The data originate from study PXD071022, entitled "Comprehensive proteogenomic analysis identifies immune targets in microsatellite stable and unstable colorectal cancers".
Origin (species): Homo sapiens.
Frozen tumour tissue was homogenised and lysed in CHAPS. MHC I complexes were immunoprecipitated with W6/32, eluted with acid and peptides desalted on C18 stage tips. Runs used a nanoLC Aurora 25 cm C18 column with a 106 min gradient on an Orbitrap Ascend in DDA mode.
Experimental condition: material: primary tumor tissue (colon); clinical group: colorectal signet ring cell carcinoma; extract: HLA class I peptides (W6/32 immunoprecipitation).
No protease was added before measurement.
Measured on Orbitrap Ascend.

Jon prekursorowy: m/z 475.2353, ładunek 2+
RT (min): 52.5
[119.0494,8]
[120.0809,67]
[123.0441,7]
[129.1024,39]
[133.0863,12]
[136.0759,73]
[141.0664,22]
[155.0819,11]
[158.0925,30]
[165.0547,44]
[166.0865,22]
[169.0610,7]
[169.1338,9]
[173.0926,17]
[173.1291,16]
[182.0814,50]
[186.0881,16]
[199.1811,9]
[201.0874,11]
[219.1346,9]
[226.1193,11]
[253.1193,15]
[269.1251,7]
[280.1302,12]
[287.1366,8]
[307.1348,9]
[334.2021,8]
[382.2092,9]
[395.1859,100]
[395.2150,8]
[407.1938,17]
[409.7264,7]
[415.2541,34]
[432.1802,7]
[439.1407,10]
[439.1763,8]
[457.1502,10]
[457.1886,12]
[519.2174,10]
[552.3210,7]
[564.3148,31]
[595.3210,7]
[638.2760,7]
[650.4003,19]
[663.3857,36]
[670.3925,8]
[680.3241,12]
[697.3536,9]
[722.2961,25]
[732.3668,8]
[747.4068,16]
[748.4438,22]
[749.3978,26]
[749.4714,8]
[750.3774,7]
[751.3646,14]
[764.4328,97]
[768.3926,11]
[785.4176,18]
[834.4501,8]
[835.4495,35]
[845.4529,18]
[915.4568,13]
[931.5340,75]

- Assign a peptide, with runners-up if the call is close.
    DLSNIGPAY (prob. 85%)

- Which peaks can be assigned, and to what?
  immonium Y = 136.0759, y_1 = 182.0814, y_2 = 253.1193, y_4 = 407.1938, b_7-NH3 = 680.3241, b_7 = 697.3536, b_8-H2O = 750.3774, b_8-NH3 = 751.3646, b_8 = 768.3926
Another precursor seems to contribute: NATVKGVNF/2 at m/z 475.26, with y_1 = 166.0865, b_2 = 186.0881, y_2 = 280.1302, b_3 = 287.1366, y_5 = 564.3148, y_6 = 663.3857, b_7 = 670.3925, y_7 = 764.4328